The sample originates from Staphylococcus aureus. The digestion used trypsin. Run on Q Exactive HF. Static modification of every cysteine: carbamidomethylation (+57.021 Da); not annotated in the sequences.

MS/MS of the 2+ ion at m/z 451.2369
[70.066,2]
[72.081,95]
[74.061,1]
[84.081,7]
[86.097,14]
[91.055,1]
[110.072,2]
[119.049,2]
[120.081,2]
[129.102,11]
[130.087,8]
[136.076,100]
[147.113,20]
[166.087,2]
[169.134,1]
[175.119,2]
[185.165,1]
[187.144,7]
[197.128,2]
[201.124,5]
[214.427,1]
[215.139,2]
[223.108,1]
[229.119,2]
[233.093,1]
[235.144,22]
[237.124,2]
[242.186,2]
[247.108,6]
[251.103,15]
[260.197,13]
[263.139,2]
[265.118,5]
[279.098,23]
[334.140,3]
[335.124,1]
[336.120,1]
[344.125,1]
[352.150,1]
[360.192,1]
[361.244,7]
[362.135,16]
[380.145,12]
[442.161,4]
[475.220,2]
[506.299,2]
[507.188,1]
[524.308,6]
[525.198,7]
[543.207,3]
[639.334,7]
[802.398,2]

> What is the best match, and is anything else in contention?
VYDYTIK
Confidence: secure, 99%
Competing matches: -

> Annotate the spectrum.
136.076	imm Y
72.081	imm V
279.098	int YD
235.144	a2
147.113	y1
362.135	int DYT-18
251.103	int YD-28
86.097	imm L/I
260.197	y2
380.145	int DYT
129.102	y1-18
130.087	y1-17
84.081	imm K-17
361.244	y3
639.334	y5
187.144	int TI-28
524.308	y4
247.108	int YT-18
265.118	int YT
442.161	int YDY
543.207	int YDYT
215.139	int TI
263.139	b2
237.124	int YT-28
242.186	y2-18
802.398	y6
506.299	y4-18
197.128	int TI-18
74.061	imm T

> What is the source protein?
NADP-dependent malic enzyme (maeB, A0A380ELF0), residues 73 to 79 (not unique: other genes encoding it, 5).

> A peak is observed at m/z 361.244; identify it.
You are looking at y3 at m/z 361.244, which corresponds to the last 3 residues (TIK), charge 1+.

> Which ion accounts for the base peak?
m/z 136.076: imm Y, the immonium ion of tyrosine.

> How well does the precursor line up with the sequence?
0.0 ppm, based on a calculated m/z of 451.2369.